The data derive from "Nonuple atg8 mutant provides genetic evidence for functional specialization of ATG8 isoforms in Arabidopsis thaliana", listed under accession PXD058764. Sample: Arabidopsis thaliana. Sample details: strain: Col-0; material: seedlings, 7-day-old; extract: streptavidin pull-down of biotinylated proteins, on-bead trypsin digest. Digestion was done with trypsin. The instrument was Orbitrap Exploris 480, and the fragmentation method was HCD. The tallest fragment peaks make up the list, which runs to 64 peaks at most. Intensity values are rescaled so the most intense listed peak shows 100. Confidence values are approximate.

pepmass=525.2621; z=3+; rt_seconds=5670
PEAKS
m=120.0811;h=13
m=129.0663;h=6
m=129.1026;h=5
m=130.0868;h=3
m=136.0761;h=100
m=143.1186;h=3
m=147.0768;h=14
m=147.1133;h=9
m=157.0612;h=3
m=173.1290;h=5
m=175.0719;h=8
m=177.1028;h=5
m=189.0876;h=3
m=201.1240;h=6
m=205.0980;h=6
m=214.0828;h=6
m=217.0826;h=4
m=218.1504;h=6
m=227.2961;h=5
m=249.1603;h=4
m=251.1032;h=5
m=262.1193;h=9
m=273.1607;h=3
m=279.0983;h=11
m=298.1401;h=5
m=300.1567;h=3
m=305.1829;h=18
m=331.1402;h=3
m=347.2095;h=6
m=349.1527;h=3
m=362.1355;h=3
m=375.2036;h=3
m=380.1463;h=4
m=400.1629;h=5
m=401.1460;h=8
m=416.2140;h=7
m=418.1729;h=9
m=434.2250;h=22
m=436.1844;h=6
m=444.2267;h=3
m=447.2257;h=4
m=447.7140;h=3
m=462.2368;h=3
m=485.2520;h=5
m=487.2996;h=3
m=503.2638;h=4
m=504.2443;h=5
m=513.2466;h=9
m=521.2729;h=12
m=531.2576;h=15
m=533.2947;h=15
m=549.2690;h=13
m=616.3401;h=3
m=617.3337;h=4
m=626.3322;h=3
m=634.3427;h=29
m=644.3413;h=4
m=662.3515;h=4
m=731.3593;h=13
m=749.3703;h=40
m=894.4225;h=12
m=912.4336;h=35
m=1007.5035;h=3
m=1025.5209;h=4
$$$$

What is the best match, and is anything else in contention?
{"SSGFGLIYDTVESAK": "99%"}

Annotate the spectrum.
120.0811: imm(F) | 129.1026: y1-H2O | 130.0868: y1-NH3 | 136.0761: imm(Y) | 147.0768: a2 | 147.1133: y1 | 157.0612: b2-H2O | 175.0719: b2 | 177.1028: internal-GF-CO | 189.0876: internal-DT-CO | 201.1240: y2-NH3 | 205.0980: internal-GF | 214.0828: b3-H2O | 217.0826: internal-DT | 218.1504: y2 | 251.1032: internal-YD-CO | 262.1193: internal-GFG | 279.0983: internal-YD | 305.1829: y3 | 349.1527: internal-SGFG | 362.1355: internal-YDT-H2O | 375.2036: internal-GFGL | 380.1463: internal-YDT | 416.2140: y4-H2O | 418.1729: b5-H2O | 434.2250: y4 | 436.1844: b5 | 447.7140: y8-H2O++ | 521.2729: a6 | 531.2576: b6-H2O | 533.2947: y5 | 549.2690: b6 | 634.3427: y6 | 644.3413: b7-H2O | 662.3515: b7 | 731.3593: y7-H2O | 749.3703: y7 | 894.4225: y8-H2O | 912.4336: y8 | 1007.5035: y9-H2O | 1025.5209: y9

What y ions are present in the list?
y1, y2, y3, y4, y5, y6, y7, y8 and y9.